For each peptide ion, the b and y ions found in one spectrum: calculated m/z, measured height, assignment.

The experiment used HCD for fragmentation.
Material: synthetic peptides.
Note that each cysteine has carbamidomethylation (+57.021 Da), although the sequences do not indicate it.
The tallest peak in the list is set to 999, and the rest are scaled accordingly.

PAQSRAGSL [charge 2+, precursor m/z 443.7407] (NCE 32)
132.102 30 y1
169.097 190 b2
219.134 30 y2
297.156 40 b3
334.677 20 b7(2+)
378.193 10 b8(2+)
503.294 30 y5
590.326 250 y6
668.347 30 b7
718.384 649 y7
755.379 50 b8
789.421 999 y8

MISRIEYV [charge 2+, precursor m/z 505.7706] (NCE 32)
118.086 150 y1
245.132 70 b2
281.150 140 y2
340.192 30 y5(2+)
365.699 30 b6(2+)
488.265 90 b4
601.349 50 b5
679.377 30 y5
730.392 599 b6
766.409 999 y6
879.493 380 y7
893.455 180 b7

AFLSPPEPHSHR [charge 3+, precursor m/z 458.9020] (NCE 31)
175.119 80 y1
219.113 280 b2
268.638 20 y4(2+)
312.178 20 y2
317.164 150 y5(2+)
332.197 30 b3
399.210 60 y3
430.212 240 y7(2+)
478.738 999 y8(2+)
522.255 120 y9(2+)
536.269 30 y4
633.322 400 y5
762.364 80 y6
859.417 500 y7
956.470 50 y8

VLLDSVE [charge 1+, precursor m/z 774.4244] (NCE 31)
148.060 110 y1
213.160 999 b2
247.129 150 y2
326.244 120 b3
334.161 50 y3
441.271 210 b4
528.303 150 b5
562.272 60 y5
627.371 80 b6

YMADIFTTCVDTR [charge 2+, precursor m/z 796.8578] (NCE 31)
175.119 100 y1
276.167 699 y2
295.111 470 b2
366.148 100 b3
391.194 70 y3
481.175 320 b4
490.262 40 y4
594.259 50 b5
650.293 130 y5
751.340 230 y6
852.388 539 y7
999.456 999 y8
1112.541 250 y9
1227.567 210 y10
1298.604 390 y11
1429.645 20 y12

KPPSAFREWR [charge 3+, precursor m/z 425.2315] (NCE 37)
175.119 240 y1
226.155 30 b2
323.675 10 y4(2+)
361.198 420 y2
397.209 10 y5(2+)
432.727 40 y6(2+)
476.243 130 y7(2+)
490.241 60 y3
524.770 999 y8(2+)
573.296 360 y9(2+)
951.480 30 y7
1048.532 40 y8

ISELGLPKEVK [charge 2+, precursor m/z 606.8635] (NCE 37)
147.113 180 y1
201.123 200 b2
246.181 150 y2
330.166 170 b3
375.224 90 y3
385.742 20 y7(2+)
442.284 80 y8(2+)
500.271 70 b5
503.319 40 y4
506.806 20 y9(2+)
550.322 70 y10(2+)
600.372 999 y5
613.356 10 b6
713.456 80 y6
770.477 450 y7
883.561 220 y8
967.546 30 b9
1012.604 90 y9
1099.636 190 y10

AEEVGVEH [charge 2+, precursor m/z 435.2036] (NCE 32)
156.077 999 y1
201.087 779 b2
285.119 460 y2
330.130 180 b3
384.188 90 y3
441.209 609 y4
540.278 300 y5
669.320 200 y6

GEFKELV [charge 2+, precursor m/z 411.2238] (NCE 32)
118.086 999 y1
187.071 709 b2
231.170 120 y2
318.192 20 y5(2+)
334.140 90 b3
360.213 60 y3
462.235 110 b4
488.308 350 y4
591.277 549 b5
635.376 420 y5
704.361 220 b6

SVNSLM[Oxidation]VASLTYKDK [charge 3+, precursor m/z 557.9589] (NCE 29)
147.113 100 y1
187.108 450 b2
262.140 80 y2
301.151 50 b3
384.219 20 y6(2+)
388.183 20 b4
390.235 60 y3
427.735 30 y7(2+)
463.253 20 y8(2+)
501.267 20 b5
512.787 20 y9(2+)
553.298 90 y4
586.305 190 y10(2+)
642.847 200 y11(2+)
648.302 40 b6
654.346 200 y5
686.363 270 y12(2+)
743.385 999 y13(2+)
747.371 20 b7
763.382 20 b14(2+)
767.430 70 y6
792.919 20 y14(2+)
854.462 250 y7
925.499 300 y8
1018.524 20 b10
1024.567 190 y9
1171.603 120 y10
1284.687 10 y11

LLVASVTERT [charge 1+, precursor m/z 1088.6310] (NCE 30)
227.175 370 b2
276.167 999 y2
326.244 420 b3
397.281 230 b4
405.209 130 y3
484.313 559 b5
506.257 170 y4
583.381 120 b6
605.325 90 y5
684.429 60 b7
692.357 140 y6
763.394 90 y7
969.573 779 b9

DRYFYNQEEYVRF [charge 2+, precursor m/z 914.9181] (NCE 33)
166.086 20 y1
272.135 130 b2
322.187 70 y2
421.256 40 y3
435.199 30 b3
494.220 20 b7(2+)
558.741 40 b8(2+)
582.267 50 b4
584.319 160 y4
623.262 30 b9(2+)
713.362 130 y5
745.330 60 b5
832.379 190 b12(2+)
842.404 80 y6
857.405 999 y12(2+)
859.373 50 b6
970.463 80 y7
987.432 40 b7
1084.506 130 y8
1116.474 100 b8
1245.517 190 b9
1247.569 170 y9
1394.638 100 y10
1408.580 70 b10
1507.649 40 b11
1557.701 100 y11

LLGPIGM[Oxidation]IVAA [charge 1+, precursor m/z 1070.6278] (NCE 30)
260.160 40 y3
284.197 70 b3
381.250 250 b4
494.334 200 b5
551.355 170 b6
577.301 40 y6
698.391 999 b7
787.438 220 y8
811.475 539 b8
844.460 400 y9
910.543 340 b9
981.580 130 b10

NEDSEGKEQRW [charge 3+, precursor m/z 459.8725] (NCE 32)
205.097 100 y1
244.093 100 b2
359.120 20 b3
361.198 150 y2
373.701 140 y5(2+)
402.212 839 y6(2+)
466.733 210 y7(2+)
489.257 589 y3
510.249 669 y8(2+)
567.762 430 y9(2+)
618.299 999 y4
632.284 110 y10(2+)
746.394 240 y5
803.416 500 y6
932.458 90 y7
1019.490 40 y8